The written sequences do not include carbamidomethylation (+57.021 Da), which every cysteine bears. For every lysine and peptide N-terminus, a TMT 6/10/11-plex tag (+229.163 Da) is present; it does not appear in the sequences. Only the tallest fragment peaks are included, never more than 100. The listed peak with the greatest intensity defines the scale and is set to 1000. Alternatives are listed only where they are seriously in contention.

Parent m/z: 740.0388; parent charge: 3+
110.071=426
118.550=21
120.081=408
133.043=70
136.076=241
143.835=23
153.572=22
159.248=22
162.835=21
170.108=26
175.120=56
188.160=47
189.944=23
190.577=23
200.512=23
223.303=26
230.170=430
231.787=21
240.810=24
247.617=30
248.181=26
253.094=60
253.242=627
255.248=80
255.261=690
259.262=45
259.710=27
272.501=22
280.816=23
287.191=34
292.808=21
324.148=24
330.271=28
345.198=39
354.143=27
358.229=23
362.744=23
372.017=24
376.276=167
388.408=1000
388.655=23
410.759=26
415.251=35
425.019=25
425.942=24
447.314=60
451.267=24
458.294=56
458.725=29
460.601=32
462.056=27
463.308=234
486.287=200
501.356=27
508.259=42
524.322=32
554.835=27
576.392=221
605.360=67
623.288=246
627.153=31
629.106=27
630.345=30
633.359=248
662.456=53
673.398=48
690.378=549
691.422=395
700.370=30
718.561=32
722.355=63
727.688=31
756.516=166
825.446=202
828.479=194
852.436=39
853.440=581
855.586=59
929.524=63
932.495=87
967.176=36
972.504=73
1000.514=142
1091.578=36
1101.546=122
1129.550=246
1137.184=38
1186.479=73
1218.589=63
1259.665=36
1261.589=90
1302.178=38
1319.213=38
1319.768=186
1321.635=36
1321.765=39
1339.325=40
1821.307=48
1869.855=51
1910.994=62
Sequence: GAGAFGYFECTHDISK (firm)
Modifications: only the fixed ones
Molecular formula: C94[13C]8H150N22[15N]2O29S
Calculated mass: 2217.0930 Da
Precursor error: +0.7 ppm
Bond coverage: 15 of 15
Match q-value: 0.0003
Neutral mass: 2217.095 Da
Assignments: 110.071 -> imm(H), 120.081 -> imm(F), 133.043 -> imm(C(cam)), 136.076 -> imm(Y), 230.170 -> cleaved tag, 253.094 -> int. HD, 287.191 -> b1, 354.143 -> int. THD, 358.229 -> b2, 376.276 -> y1, 415.251 -> b3, 458.294 -> a4, 463.308 -> y2, 486.287 -> b4, 576.392 -> y3, 605.360 -> a5, 633.359 -> b5, 690.378 -> b6, 691.422 -> y4, 825.446 -> a7, 828.479 -> y5, 853.440 -> b7, 929.524 -> y6, 1000.514 -> b8, 1129.550 -> b9, 1218.589 -> y8

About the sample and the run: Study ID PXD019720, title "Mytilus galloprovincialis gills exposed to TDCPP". Biological source: Mytilus galloprovincialis. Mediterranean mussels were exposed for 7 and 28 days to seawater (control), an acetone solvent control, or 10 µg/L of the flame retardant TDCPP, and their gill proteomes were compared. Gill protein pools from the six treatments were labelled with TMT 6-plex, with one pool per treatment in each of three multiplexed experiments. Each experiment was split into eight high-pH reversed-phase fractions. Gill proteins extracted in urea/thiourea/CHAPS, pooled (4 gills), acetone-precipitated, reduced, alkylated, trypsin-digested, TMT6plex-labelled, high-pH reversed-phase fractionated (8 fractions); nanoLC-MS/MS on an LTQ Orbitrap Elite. Experimental condition: run type: fraction series; material: gills; mixed conditions: control, solvent control (acetone) and TDCPP 10 µg/L at 7 and 28 days; extract: high pH reversed-phase peptide fraction; fraction: fraction 6. Peptides were generated by digestion with trypsin. The peptides were measured on LTQ Orbitrap Elite.